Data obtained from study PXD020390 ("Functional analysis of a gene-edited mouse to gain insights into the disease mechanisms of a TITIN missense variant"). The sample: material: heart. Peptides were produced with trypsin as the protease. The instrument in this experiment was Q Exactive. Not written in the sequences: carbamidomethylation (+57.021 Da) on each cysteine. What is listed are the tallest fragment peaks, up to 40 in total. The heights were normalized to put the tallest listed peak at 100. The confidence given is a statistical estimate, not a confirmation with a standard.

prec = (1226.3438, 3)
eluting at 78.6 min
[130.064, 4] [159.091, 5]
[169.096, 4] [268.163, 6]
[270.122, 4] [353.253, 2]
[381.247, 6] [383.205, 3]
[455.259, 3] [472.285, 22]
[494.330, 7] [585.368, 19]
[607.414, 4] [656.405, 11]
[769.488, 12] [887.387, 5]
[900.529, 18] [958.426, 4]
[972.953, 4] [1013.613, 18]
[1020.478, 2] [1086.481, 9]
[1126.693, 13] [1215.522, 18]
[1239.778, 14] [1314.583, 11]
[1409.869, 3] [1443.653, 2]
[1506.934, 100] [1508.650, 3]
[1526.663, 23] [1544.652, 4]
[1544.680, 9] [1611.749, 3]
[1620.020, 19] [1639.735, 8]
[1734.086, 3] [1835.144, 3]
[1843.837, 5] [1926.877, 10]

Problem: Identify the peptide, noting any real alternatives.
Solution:
#1 LTHTSTMDAQEVETIWTILPAVILIMIALPSLR [0.99]

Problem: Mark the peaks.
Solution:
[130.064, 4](none) [159.091, 5](immonium W)
[169.096, 4](int. PA) [268.163, 6](int. PAV)
[270.122, 4](none) [353.253, 2](none)
[381.247, 6](int. LPAV) [383.205, 3](none)
[455.259, 3](y4-NH3) [472.285, 22](y4)
[494.330, 7](int. PAVIL) [585.368, 19](y5)
[607.414, 4](int. PAVILI) [656.405, 11](y6)
[769.488, 12](y7) [887.387, 5](b8)
[900.529, 18](y8) [958.426, 4](b9)
[972.953, 4](b17++) [1013.613, 18](y9)
[1020.478, 2](b18-H2O++) [1086.481, 9](b10)
[1126.693, 13](y10) [1215.522, 18](b11)
[1239.778, 14](y11) [1314.583, 11](b12)
[1409.869, 3](none) [1443.653, 2](none)
[1506.934, 100](y14) [1508.650, 3](none)
[1526.663, 23](b14-H2O) [1544.652, 4](none)
[1544.680, 9](b14) [1611.749, 3](none)
[1620.020, 19](y15) [1639.735, 8](none)
[1734.086, 3](none) [1835.144, 3](none)
[1843.837, 5](b16) [1926.877, 10](b17-H2O)

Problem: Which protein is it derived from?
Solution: Cytochrome c oxidase subunit 2 (Mtco2, P00405), residues 50 to 82.